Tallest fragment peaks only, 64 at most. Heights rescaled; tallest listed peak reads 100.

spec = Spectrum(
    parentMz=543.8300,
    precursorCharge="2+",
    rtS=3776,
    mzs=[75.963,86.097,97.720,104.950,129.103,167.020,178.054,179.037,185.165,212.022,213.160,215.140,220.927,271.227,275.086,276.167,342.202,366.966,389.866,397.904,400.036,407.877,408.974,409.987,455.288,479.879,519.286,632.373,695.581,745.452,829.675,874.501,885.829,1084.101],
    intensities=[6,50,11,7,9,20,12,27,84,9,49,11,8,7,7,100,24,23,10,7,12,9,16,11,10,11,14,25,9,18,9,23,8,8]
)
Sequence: VLEIIKDTR, probability 0.99
Modifications: none; Formula: C48H87N13O15; Precursor mass error: +0.9 ppm; Explained intensity: 60%; Cleavages seen: 5 of 8; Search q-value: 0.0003; Source protein: KOW domain-containing protein (CHLRE_07g330450v5, A0A2K3DJU3); Organism: Chlamydomonas reinhardtii; Order taken from the database: V1-L2, K6-D7, T8-R9
Explained peaks: y2 276.167 | y4 519.286 | y5 632.373 | y6 745.452 | y7 874.501 | b2 213.160 | b3 342.202 | b4 455.288 | a2 185.165 | Imm-L/I 86.097

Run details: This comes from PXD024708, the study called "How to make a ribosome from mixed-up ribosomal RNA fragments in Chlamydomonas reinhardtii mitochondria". The sample analysed here came from Chlamydomonas reinhardtii. The proteins were cleaved with trypsin. The measurements were made on Q Exactive.